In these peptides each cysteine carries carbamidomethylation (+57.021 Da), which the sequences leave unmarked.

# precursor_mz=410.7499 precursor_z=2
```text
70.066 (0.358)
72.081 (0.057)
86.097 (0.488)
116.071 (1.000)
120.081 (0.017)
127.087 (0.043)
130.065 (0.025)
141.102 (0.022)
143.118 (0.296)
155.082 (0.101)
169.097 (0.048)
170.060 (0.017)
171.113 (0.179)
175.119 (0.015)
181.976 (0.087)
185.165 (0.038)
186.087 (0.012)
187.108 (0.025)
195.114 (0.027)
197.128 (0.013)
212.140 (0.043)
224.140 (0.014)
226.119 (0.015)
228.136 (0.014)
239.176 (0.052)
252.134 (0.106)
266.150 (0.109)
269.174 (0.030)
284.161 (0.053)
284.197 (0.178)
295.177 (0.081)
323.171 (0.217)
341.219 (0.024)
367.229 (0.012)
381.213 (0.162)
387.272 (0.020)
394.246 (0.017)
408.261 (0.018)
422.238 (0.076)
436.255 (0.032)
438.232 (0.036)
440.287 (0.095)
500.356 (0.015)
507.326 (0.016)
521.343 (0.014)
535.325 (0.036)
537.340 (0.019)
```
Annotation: y(1) at 116.071, Imm-L/I at 86.097, Imm-P at 70.066, a(2) at 143.118, internal GPPA at 323.171, b(2) at 171.113, b(3) at 284.197, y(4) at 381.213, y(3)-H2O at 266.150, internal GPP at 252.134, internal GP at 155.082, b(5) at 440.287, Imm-V at 72.081, y(3) at 284.161, y(2)-H2O at 169.097, internal GP-CO at 127.087, y(5) at 438.232, internal PP at 195.114, y(2) at 187.108, b(6) at 537.340
Assignment: GLLVGPPAP
Assignment confidence: 99%
Matched intensity: 82%
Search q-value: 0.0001
Source protein: Glycosyltransferase 2-like domain-containing protein (FRAAL6262, Q0RCE0)
Location: 295-303
Species: Frankia alni
Precursor neutral mass: 819.485 Da
Order taken from the database: G1-L2

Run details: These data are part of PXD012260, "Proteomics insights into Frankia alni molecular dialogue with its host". Sample source (organism): Frankia alni ACN14a. Sample conditions: strain: ACN14a. Digestion protease: trypsin. Spectrometer: Q Exactive.